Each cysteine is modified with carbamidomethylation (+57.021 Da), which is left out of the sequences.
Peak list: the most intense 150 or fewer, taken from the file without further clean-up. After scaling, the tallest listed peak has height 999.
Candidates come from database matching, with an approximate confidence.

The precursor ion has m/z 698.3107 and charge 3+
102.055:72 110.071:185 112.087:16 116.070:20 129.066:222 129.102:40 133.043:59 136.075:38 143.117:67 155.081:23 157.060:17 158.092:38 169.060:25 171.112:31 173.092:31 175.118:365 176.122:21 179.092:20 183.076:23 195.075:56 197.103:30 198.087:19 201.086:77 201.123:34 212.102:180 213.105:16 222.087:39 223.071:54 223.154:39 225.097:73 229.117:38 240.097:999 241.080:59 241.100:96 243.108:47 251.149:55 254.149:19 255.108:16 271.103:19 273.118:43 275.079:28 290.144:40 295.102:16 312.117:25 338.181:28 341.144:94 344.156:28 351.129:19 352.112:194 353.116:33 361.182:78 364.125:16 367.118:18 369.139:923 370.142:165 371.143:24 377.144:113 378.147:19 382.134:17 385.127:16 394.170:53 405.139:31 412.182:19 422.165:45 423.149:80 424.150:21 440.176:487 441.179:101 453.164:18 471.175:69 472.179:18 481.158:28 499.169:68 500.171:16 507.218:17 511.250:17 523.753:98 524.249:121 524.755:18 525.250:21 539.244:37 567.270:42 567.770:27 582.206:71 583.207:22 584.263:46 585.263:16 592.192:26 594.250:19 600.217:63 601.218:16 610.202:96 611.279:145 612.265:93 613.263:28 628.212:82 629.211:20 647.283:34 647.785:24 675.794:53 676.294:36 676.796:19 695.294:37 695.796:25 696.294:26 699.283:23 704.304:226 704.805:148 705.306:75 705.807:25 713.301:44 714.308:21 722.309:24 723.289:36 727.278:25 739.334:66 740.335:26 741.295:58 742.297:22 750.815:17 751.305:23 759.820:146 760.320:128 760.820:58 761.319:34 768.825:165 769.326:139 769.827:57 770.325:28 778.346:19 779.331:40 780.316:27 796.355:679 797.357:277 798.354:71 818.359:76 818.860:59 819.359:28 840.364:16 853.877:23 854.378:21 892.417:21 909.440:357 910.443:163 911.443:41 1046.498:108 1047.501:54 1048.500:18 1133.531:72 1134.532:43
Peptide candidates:
- QQEAVEGGCSHLGQSYADR with an M+1 precursor (85%)
Mods: only the fixed ones | Intensity explained: 75% | Protein: Collagen alpha-1(III) chain (COL3A1, P02461) | Residues: 24-42 | Taxon: Homo sapiens | Stretches of unproven order: Q1-E3
Identified fragments:
imm(E) 102.06
imm(H) 110.07
imm(R-NH3) 112.09
imm(C(cam)) 133.04
imm(Y) 136.08
internal AV-CO 143.12
y1-NH3 158.09
internal AV 171.11
internal EA-CO 173.09
y1 175.12
y1 M+1 176.12
internal EA-H2O 183.08
internal SH-CO 197.10
internal EA 201.09
internal VE-CO 201.12
internal HL-CO 223.15
internal SH 225.10
internal VE 229.12
b2-NH3 240.10
b2-NH3 M+1 241.10
internal HL 251.15
y2-NH3 273.12
internal GGC 275.08
y2 290.14
internal SHL 338.18
y3-NH3 344.16
y3 361.18
internal CSH-H2O 367.12
b3-NH3 369.14
b3-NH3 M+1 370.14
b3-NH3 M+2 371.14
internal CSH 385.13
b4-NH3 440.18
b4-NH3 M+1 441.18
y4-NH3 507.22
y9++ 523.75
y4 524.25
y4 M+1 525.25
b5-NH3 539.24
y10++ 567.27
y10++ M+1 567.77
y5-NH3 594.25
y5 611.28
y11++ 647.28
y11++ M+1 647.79
y12++ 675.79
y12++ M+1 676.29
y12++ M+2 676.80
y13-H2O++ 695.29
y13-H2O++ M+1 695.80
y13-H2O++ M+2 696.29
y13++ 704.30
y13++ M+1 704.81
y13++ M+2 705.31
y13++ M+3 705.81
y6-NH3 722.31
y6 739.33
y6 M+1 740.34
y14-H2O++ 759.82
y14-H2O++ M+1 760.32
y14-H2O++ M+2 760.82
y14-H2O++ M+3 761.32
y14++ 768.83
y14++ M+1 769.33
y14++ M+2 769.83
y14++ M+3 770.33
y7-H2O 778.35
y7-NH3 779.33
y7 796.36
y7 M+1 797.36
y7 M+2 798.35
y15++ 818.36
y15++ M+1 818.86
y15++ M+2 819.36
y16++ 853.88
y16++ M+1 854.38
y8-NH3 892.42
y8 909.44
y8 M+1 910.44
y8 M+2 911.44
y9 1046.50
y9 M+1 1047.50
y9 M+2 1048.50
y10 1133.53
y10 M+1 1134.53

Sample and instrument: Taxonomy: Homo sapiens. The sample: strain: normal human dermal fibroblasts (primary); material: cell culture supernatant (secreted proteins); treatment: untreated control; method: label-free DDA, Q Exactive. Fragmentation technique: HCD.